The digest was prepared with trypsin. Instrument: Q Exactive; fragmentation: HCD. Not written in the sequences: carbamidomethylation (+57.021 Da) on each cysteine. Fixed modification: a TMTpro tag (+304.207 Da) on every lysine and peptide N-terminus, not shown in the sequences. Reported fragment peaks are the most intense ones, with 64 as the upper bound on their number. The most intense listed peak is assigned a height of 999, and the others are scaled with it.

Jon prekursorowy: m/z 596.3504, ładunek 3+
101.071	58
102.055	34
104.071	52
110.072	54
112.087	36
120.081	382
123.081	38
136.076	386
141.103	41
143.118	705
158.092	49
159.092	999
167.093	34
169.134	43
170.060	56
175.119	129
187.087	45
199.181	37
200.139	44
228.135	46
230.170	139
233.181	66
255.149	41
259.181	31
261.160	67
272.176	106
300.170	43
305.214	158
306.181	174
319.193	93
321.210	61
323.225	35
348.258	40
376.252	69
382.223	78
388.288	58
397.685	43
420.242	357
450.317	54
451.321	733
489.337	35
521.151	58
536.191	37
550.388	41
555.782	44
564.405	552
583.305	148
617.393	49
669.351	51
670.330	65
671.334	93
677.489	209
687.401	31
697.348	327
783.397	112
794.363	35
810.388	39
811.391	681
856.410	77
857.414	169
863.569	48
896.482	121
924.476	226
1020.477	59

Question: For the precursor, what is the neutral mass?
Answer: Result 1786.029 Da; calc: (m/z − 1.00728) × 3.

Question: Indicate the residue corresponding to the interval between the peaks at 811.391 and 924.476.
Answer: Spacing 113.085 -> leucine or isoleucine (L/I), residue mass 113.084.

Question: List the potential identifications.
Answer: DYNNLWIIK
Estimated confidence: 99%
Not ruled out: none close

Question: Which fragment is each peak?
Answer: 159.092 imm W; 451.321 y1+; 811.391 b4+; 564.405 y2+; 136.076 imm Y; 420.242 b1+; 697.348 b3+; 924.476 b5+; 677.489 y3+; 305.214 intact tag; 583.305 b2+; 896.482 a5+; 783.397 a4+; 272.176 internal LW-CO; 669.351 a3+; 863.569 y4+; 228.135 internal NL; 200.139 internal NL-CO; 300.170 internal LW; 794.363 b4-NH3+

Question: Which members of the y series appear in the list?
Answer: y1, y2, y3 and y4.

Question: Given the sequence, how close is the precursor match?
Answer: Referenced to the computed m/z of 596.3498, the error is +1.1 ppm.

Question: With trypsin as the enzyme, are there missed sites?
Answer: No missed sites.